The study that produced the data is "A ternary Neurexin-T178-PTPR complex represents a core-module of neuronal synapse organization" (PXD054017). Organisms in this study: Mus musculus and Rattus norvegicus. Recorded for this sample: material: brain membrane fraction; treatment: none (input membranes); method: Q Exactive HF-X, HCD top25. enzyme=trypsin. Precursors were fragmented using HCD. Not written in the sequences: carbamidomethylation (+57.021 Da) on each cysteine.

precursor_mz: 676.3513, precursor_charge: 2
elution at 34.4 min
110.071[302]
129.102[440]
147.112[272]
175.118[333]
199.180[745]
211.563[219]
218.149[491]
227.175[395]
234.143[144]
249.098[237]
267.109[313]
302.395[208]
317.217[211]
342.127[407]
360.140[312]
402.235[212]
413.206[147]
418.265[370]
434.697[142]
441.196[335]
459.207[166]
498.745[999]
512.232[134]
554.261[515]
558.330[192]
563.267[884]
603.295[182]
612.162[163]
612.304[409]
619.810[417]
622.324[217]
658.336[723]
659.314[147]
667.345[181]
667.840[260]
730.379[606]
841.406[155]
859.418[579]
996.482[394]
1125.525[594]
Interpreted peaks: imm(H) (110.071), y_1-H2O (129.102), y_1 (147.112), a_2 (199.180), b_2 (227.175), y_2 (234.143), internal-EH-H2O (249.098), internal-EH (267.109), y_4 (402.235), y_9++ (498.745), y_10-H2O++ (554.261), y_5 (558.330), y_10++ (563.267), b_11++ (603.295), y_11++ (619.810), b_5 (622.324), parent-H2O++ (667.345), parent-NH3++ (667.840), y_7 (730.379), y_8-H2O (841.406), y_8 (859.418), y_9 (996.482), y_10 (1125.525)
Ranked matches:
* IIEHEGDRPASK | 99%
Modified residues: none | Chemical formula: C57H94N18O20 | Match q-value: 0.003 | Cleavage: one end was not made by the enzyme